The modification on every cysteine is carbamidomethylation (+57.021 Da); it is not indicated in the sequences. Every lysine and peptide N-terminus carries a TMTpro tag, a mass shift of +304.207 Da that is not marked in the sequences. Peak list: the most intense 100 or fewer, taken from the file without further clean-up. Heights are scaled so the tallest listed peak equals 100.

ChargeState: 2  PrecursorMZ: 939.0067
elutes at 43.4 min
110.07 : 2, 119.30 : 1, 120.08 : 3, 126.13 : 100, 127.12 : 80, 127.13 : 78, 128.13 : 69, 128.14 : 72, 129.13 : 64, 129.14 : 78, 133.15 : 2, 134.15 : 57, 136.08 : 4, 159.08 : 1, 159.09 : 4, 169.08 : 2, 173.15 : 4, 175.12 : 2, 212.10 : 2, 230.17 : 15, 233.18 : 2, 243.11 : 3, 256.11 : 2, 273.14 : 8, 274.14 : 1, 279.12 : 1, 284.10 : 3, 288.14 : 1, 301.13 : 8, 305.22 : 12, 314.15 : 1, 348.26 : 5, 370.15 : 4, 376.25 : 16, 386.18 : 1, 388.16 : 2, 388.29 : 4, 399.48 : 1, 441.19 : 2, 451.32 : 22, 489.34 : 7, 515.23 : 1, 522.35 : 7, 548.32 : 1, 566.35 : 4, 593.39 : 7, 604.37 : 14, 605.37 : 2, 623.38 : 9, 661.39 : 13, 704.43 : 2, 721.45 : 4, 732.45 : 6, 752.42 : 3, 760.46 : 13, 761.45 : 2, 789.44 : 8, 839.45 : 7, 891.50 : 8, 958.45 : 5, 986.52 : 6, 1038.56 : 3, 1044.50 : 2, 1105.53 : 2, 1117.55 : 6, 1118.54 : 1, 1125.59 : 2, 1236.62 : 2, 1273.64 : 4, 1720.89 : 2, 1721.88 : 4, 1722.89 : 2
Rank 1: AIDGVMFSEGDK - confident
PTMs: only the fixed ones | Chemical formula: C70[13C]14H135N15[15N]4O26S | Error: +4.8 ppm | Matched intensity: 85% | Bond coverage: 11 of 11 | Protein: Neural cell adhesion molecule 2 (Ncam2, O35136) | Position in protein: 337-348 | Species: Mus musculus | Measured neutral mass: 1875.999 Da | Order taken from the database: none
Peak identities: 451.32 -> y1; 566.35 -> y2; 623.38 -> y3; 752.42 -> y4; 839.45 -> y5; 986.52 -> y6; 1117.55 -> y7; 1273.64 -> y9; 376.25 -> b1; 489.34 -> b2; 604.37 -> b3; 661.39 -> b4; 760.46 -> b5; 891.50 -> b6; 1038.56 -> b7; 1125.59 -> b8; 1236.62 -> b9-H2O; 348.26 -> a1; 288.14 -> int(GVM); 120.08 -> imm. F; 305.22 -> whole tag; 126.13 -> reporter; 127.12 -> reporter; 127.13 -> reporter; 128.13 -> reporter; 128.14 -> reporter; 129.13 -> reporter; 129.14 -> reporter; 133.15 -> reporter; 134.15 -> reporter; 605.37 -> b3 M+1; 761.45 -> b5 M+1

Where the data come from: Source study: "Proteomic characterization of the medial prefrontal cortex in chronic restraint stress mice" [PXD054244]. Sample origin: Mus musculus. Recorded for this sample: material: medial prefrontal cortex. The proteins had been digested by trypsin. Data were collected on Orbitrap Fusion Lumos.